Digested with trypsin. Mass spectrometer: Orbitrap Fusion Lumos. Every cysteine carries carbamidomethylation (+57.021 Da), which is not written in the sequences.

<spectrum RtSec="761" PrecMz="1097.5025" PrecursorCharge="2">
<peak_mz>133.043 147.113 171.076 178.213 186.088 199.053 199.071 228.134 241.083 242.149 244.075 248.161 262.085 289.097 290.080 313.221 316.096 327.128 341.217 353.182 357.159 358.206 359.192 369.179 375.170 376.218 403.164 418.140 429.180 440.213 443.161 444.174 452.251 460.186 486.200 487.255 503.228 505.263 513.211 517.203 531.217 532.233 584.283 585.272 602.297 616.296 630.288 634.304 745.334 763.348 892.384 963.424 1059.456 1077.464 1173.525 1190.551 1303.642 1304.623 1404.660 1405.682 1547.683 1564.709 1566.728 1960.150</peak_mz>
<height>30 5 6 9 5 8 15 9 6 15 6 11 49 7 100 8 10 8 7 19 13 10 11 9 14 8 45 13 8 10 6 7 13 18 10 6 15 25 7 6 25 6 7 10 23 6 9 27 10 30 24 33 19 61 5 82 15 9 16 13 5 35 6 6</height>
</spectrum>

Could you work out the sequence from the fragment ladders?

The precursor has m/z 1097.5025 and charge 2+, which gives a neutral mass of 2192.990 Da.

y series, read from the C-terminus, starting from water plus a proton (19.018):
y1 147.113: +128.095 = K
y2 248.161: +101.048 = T
y3 376.218: +128.057 = Q
y4 505.263: +129.045 = E
y5 634.304: +129.041 = E
y6 763.348: +129.044 = E
y7 892.384: +129.036 = E
y8 963.424: +71.040 = A
y9 1077.464: +114.040 = N
y10 1190.551: +113.087 = L/I
y11 1303.642: +113.091 = L/I
y13 1564.709: +261.067 = a gap that could be C(+57.02) + T, or M(+15.99) + N
Spacing between the final y ion and MH+: 629.29 = an unread stretch

The b-ion series, read from the N-terminus, with a start of 1.007 (one proton):
b2 290.080: +289.073 = a gap that could be C(+57.02) + E
b3 403.164: +113.084 = L/I
b4 460.186: +57.022 = G
b5 531.217: +71.031 = A
b6 630.288: +99.071 = V

These singly charged ions give only part of the sequence: [289.073]LGAV[261.067]LLNAEEEEQTK. L stands for leucine or isoleucine, which have the same mass.

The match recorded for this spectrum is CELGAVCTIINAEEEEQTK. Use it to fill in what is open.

289.073 = C[+57.0215]E (calculated 289.073)
261.067 = C[+57.0215]T (calculated 261.078)
The whole peptide comes to 2192.993 Da, against 2192.990 measured.

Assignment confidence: 99%
Ion assignments: 133.043 a1 | 147.113 y1 | 186.088 internal-NA | 228.134 internal-IN | 242.149 internal-LGA | 248.161 y2 | 262.085 a2 | 290.080 b2 | 341.217 internal-IIN | 358.206 y3-H2O | 359.192 y3-NH3 | 375.170 a3 | 376.218 y3 | 403.164 b3 | 444.174 internal-NAEE | 460.186 b4 | 487.255 y4-H2O | 503.228 a5 | 505.263 y4 | 513.211 b5-H2O | 531.217 b5 | 602.297 a6 | 616.296 y5-H2O | 630.288 b6 | 634.304 y5 | 745.334 y6-H2O | 763.348 y6 | 892.384 y7 | 963.424 y8 | 1059.456 y9-H2O | 1077.464 y9 | 1173.525 y10-NH3 | 1190.551 y10 | 1303.642 y11 | 1404.660 y12 | 1547.683 y13-NH3 | 1564.709 y13